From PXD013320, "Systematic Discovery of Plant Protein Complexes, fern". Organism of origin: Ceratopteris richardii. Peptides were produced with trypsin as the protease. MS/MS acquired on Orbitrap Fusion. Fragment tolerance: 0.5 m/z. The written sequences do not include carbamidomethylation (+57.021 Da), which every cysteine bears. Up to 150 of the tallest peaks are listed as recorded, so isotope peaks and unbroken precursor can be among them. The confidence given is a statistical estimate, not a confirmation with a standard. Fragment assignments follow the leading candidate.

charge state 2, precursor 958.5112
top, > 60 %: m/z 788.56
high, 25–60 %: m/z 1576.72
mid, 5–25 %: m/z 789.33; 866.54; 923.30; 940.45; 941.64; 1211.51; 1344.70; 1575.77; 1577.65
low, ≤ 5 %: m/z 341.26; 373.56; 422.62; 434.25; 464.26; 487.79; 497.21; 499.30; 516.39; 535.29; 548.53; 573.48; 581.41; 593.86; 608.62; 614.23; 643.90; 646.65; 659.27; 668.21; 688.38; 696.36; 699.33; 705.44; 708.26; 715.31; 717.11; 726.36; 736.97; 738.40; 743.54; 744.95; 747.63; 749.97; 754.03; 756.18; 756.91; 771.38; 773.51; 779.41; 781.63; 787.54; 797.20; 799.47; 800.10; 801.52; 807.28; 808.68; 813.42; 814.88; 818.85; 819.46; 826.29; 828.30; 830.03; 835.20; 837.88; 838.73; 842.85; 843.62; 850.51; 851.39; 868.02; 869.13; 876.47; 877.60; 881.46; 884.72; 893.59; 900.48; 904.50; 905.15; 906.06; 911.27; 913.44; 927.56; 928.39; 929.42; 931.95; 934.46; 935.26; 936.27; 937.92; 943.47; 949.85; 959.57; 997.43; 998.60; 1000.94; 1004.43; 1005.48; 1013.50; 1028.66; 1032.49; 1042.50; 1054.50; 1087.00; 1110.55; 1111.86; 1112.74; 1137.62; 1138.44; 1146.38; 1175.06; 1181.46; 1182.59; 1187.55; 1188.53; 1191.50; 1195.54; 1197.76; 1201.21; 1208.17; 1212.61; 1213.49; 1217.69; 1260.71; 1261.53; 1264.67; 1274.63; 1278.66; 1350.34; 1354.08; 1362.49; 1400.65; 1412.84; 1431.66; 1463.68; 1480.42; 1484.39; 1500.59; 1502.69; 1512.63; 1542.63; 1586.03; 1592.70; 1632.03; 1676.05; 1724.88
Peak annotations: 779.41 y(7), 850.51 y(8), 1110.55 y(10), 1211.51 y(11), 1575.77 y(15), 788.56 y(15)++, 837.88 y(16)++, 341.26 b(3), 705.44 b(7), 1137.62 b(11), 688.38 b(7)-NH3, 1217.69 b(12)-NH3, 1138.44 b(11) iso1, 1212.61 y(11) iso1
ID: QLVPPGITIFAPDDSAFK
Confidence in the match: high
Monoisotopic mass: 1915.0091 Da; Mass error: -0.7 ppm; Order not shown by the fragments: Q1-L2, P4-I7, I9-F10, P12-K18